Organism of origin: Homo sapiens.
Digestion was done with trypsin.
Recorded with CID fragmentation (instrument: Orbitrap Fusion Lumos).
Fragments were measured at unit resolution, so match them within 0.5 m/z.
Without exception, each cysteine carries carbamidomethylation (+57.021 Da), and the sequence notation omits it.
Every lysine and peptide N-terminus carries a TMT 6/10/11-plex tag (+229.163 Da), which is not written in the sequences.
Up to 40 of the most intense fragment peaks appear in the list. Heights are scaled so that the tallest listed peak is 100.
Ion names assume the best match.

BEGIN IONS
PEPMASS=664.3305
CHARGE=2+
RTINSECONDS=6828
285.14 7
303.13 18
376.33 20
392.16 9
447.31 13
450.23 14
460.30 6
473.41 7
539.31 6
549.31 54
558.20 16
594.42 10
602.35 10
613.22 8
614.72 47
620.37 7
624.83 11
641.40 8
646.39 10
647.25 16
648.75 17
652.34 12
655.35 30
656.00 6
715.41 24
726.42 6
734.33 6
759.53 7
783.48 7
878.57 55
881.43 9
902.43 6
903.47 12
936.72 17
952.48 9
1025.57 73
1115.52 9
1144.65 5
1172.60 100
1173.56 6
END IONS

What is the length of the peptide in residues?
It contains 8 residues.

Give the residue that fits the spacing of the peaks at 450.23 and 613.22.
The distance between the peaks is 162.99, which fits the residue mass of tyrosine (Y), 163.06.

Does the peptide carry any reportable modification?
No modifications to list.

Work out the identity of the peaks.
y2 (303.13), y3 (450.23), y4 (613.22), y5 (726.42), b2 (473.41), b3 (602.35), b4 (715.41), b5 (878.57), b6 (1025.57), b7 (1172.60), y2-H2O (285.14), a7 (1144.65), parent-H2O²⁺ (655.35), b7 isotope (1173.56)

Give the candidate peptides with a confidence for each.
DQELYFFH
ID confidence: 99%

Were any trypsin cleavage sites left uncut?
Zero.

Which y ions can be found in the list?
y2, y3, y4 and y5.

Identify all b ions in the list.
b2, b3, b4, b5, b6 and b7.